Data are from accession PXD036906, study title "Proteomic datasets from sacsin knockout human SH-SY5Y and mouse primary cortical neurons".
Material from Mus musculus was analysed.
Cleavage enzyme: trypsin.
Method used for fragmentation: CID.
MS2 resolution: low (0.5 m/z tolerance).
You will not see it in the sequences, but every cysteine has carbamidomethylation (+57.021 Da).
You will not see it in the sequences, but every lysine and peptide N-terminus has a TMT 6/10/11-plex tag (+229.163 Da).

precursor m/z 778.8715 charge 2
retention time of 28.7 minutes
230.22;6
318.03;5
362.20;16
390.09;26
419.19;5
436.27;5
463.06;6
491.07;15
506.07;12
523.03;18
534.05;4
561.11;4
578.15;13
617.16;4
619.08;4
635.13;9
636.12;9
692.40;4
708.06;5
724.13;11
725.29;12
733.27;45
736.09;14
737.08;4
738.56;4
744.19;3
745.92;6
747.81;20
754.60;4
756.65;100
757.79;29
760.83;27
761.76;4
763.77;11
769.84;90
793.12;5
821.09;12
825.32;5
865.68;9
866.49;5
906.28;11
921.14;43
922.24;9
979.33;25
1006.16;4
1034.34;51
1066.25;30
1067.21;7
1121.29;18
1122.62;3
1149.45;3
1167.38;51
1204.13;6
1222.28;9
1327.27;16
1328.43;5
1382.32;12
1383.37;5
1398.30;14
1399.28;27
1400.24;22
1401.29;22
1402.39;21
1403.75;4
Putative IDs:
* CTSGTGQISTCR, 99%
Molecular formula: C57[13C]4H106N19[15N]O23S2
Cleavages seen: 11 of 11
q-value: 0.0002
Species: Mus musculus
Residues the ladder does not order: none
Explained peaks: y2-NH3 318.03 | b1 390.09 | a2 463.06 | b2 491.07 | y4-NH3 506.07 | y4 523.03 | b3 578.15 | b4-H2O 617.16 | y5-NH3 619.08 | b4 635.13 | y5 636.12 | a5 708.06 | b5 736.09 | b5 13C 737.08 | p-H2O(2+) 769.84 | b6 793.12 | y7 821.09 | b7 921.14 | y8 922.24 | y9 979.33 | b8 1034.34 | y10 1066.25 | y10 13C 1067.21 | b9 1121.29 | y11-H2O 1149.45 | y11 1167.38 | b10 1222.28 | b11 1382.32 | b11 13C 1383.37